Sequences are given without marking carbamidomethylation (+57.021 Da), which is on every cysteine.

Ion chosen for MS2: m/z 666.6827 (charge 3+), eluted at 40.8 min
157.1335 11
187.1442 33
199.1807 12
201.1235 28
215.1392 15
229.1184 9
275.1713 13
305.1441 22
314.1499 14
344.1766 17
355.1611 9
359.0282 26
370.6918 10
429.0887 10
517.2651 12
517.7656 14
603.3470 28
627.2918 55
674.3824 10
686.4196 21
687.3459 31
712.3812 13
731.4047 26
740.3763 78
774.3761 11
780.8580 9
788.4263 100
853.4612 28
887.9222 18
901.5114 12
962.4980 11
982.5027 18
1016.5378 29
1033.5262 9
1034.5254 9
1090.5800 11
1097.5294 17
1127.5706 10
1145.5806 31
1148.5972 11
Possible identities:
* HLGATM[Oxidation]IIEN[Deamidated]LGGAGGTIGAK | very strong
Modifications: oxidation on M6 and deamidation on N10
Theoretical neutral mass: 1997.0252 Da
Precursor error: +0.5 ppm
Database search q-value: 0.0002
Protein: Probable extra-cytoplasmic solute receptor (H16_A0198, Q0KF71)
Location: 60-80
Taxon: Cupriavidus necator
Observed mass: 1997.026 Da
Residues the ladder does not order: H1-M6, G15-I18, G19-K21
Peak assignments: 187.1442 is int TI-CO; 201.1235 is y2-NH3; 215.1392 is int TI; 229.1184 is int N[Deamidated]L; 275.1713 is y3; 305.1441 is b6-H2O(2+); 314.1499 is b6(2+); 370.6918 is b7(2+); 603.3470 is y7; 627.2918 is b6; 674.3824 is y8; 712.3812 is a7; 731.4047 is y9; 740.3763 is b7; 788.4263 is y10; 853.4612 is b8; 901.5114 is y11; 982.5027 is b9; 1016.5378 is y12; 1033.5262 is b10-CH4SO; 1034.5254 is b10-CH4SO isotope; 1097.5294 is b10; 1127.5706 is y13-H2O; 1145.5806 is y13

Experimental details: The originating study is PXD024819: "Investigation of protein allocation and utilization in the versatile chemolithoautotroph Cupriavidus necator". Source organism: Cupriavidus necator H16. Conditions of this sample: strain: H16 (DSM 428); genome: GCA_000009285.2; material: whole cells; setting: chemostat steady state; medium: minimal medium, ammonium limitation (fructose carbon source); dilution rate: 0.25 per hour. The proteins underwent trypsin digestion. Fragmentation by HCD; spectra measured on Q Exactive HF.